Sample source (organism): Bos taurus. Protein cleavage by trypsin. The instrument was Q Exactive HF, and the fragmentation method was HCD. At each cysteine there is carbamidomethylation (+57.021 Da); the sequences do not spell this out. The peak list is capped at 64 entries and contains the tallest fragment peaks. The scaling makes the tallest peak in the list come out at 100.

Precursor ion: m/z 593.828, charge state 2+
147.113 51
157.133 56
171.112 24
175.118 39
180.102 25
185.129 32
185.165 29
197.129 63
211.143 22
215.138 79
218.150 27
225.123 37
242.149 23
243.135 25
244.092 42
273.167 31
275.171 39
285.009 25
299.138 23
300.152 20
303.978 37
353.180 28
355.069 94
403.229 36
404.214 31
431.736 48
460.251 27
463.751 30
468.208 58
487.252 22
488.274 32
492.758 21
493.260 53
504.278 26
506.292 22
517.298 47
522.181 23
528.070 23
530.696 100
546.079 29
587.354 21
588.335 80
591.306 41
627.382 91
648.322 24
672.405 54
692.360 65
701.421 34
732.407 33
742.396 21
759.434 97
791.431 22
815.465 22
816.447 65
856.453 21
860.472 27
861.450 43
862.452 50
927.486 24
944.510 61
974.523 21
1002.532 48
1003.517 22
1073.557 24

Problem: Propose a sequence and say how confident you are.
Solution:
1. LADQSGLDVIR, confident, 99%

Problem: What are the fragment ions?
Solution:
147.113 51 unassigned
157.133 56 a2
171.112 24 unassigned
175.118 39 y1
180.102 25 unassigned
185.129 32 b2
185.165 29 unassigned
197.129 63 unassigned
211.143 22 unassigned
215.138 79 unassigned
218.150 27 unassigned
225.123 37 unassigned
242.149 23 unassigned
243.135 25 unassigned
244.092 42 unassigned
273.167 31 unassigned
275.171 39 unassigned
285.009 25 unassigned
299.138 23 unassigned
300.152 20 b3
303.978 37 unassigned
353.180 28 unassigned
355.069 94 unassigned
403.229 36 unassigned
404.214 31 unassigned
431.736 48 unassigned
460.251 27 unassigned
463.751 30 unassigned
468.208 58 unassigned
487.252 22 unassigned
488.274 32 unassigned
492.758 21 y9-18^2
493.260 53 unassigned
504.278 26 unassigned
506.292 22 unassigned
517.298 47 unassigned
522.181 23 unassigned
528.070 23 unassigned
530.696 100 unassigned
546.079 29 unassigned
587.354 21 unassigned
588.335 80 unassigned
591.306 41 unassigned
627.382 91 unassigned
648.322 24 unassigned
672.405 54 y6
692.360 65 unassigned
701.421 34 unassigned
732.407 33 unassigned
742.396 21 unassigned
759.434 97 y7
791.431 22 unassigned
815.465 22 unassigned
816.447 65 unassigned
856.453 21 unassigned
860.472 27 unassigned
861.450 43 unassigned
862.452 50 unassigned
927.486 24 unassigned
944.510 61 unassigned
974.523 21 unassigned
1002.532 48 y9
1003.517 22 unassigned
1073.557 24 y10

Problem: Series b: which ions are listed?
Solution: b2 and b3.

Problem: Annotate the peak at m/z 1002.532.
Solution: m/z 1002.532 = y9; the last 9 residues (DQSGLDVIR), charge 1+.

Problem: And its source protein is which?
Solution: Large ribosomal subunit protein mL43 (MRPL43, Q95KE5), residues 104 to 114.